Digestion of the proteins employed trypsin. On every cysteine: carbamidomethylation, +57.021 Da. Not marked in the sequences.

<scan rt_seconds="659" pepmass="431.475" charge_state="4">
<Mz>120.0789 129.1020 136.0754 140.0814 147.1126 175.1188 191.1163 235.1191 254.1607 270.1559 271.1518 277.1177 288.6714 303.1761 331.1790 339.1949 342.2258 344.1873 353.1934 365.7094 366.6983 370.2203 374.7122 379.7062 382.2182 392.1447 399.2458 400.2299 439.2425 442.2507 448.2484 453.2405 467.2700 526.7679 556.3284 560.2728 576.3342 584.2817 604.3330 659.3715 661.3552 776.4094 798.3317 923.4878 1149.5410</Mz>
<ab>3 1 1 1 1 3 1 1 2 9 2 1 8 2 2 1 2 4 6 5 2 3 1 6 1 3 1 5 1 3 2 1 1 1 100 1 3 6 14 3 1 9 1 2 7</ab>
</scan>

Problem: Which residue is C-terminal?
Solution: Residue: arginine (R).

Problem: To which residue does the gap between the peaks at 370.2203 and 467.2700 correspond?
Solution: The spacing of 97.0497 matches proline (P), whose residue mass is 97.0528.

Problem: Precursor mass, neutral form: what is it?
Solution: 1721.871 Da [(m/z − 1.00728) × 4].

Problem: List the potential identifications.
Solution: GGRVPHTAFEDPRQR
Est. probability: 0.99

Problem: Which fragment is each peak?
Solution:
imm(F)	120.0789
y1	175.1188
internal PH	235.1191
internal PR	254.1607
y4-NH3 2+	270.1559
b3	271.1518
internal FE	277.1177
y2	303.1761
a4	342.2258
b7-H2O 2+	344.1873
b7 2+	353.1934
b4	370.2203
b8-H2O 2+	379.7062
internal PRQ	382.2182
internal FED	392.1447
y3-NH3	442.2507
b9-H2O 2+	453.2405
b5	467.2700
b10 2+	526.7679
y4	556.3284
y9 2+	560.2728
a6	576.3342
b11 2+	584.2817
b6	604.3330
b8	776.4094
b9	923.4878
b11-H2O	1149.5410

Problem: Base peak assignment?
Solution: The peak at m/z 556.3284 is y4: the last 4 residues (PRQR), charge 1+.

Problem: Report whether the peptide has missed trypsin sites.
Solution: 2, on the C-terminal side of R3 and R13.

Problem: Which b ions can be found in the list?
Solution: b3, b4, b5, b6, b7, b8, b9, b10 and b11.